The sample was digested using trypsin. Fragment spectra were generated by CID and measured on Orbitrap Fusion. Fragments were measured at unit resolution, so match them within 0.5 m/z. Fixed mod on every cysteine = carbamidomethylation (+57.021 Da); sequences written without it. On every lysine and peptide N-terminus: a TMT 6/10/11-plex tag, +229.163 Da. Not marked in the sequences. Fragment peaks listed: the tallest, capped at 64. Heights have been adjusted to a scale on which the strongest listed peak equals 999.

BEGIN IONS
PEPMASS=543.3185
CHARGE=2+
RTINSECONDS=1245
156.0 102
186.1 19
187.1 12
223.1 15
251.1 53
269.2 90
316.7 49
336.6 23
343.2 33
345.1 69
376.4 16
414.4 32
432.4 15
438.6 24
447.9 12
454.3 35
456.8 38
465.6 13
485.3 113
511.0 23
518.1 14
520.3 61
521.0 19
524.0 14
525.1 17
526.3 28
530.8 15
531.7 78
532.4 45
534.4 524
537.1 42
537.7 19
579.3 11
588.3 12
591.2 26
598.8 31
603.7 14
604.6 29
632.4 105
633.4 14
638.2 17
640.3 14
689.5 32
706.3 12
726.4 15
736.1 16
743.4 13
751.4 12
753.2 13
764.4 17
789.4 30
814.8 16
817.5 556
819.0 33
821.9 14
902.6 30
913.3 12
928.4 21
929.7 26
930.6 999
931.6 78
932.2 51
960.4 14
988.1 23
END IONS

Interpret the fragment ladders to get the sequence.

A precursor at m/z 543.3185 with charge 2+ means a neutral mass of 1084.622 Da.

From a start of water plus a proton (19.018), the y ions read from the C-terminal end:
y1 156.0: +137.0 = H
y2 269.2: +113.2 = L/I
y4 454.3: +185.1 = a gap that may be A + N, or G + Q (this step gives no order)
The gap from the last y ion to the whole peptide (MH+) is 631.3, which corresponds to an open gap

Starting from a proton (1.007), the b series reads from the N-terminus:
b1 343.2: +342.2 = L/I with the terminal +229.16
b2 414.4: +71.2 = A
b3 485.3: +70.9 = A
b4 632.4: +147.1 = F
b5 689.5: +57.1 = G
b6 817.5: +128.0 = Q
b7 930.6: +113.1 = L/I
Spacing between the final b ion and MH+ minus water: 137.0 = H

matched_peptide = LAAFGQLH; calculated_mass = 1084.623 Da. Telling L from I takes more than these masses.

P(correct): 99%
Fragment annotation: {"156.0": "y1", "251.1": "y2-H2O", "269.2": "y2", "343.2": "b1", "414.4": "b2", "454.3": "y4", "485.3": "b3", "534.4": "precursor-H2O^2+", "632.4": "b4", "633.4": "b4 isotope", "689.5": "b5", "817.5": "b6", "902.6": "a7", "930.6": "b7", "931.6": "b7 isotope"}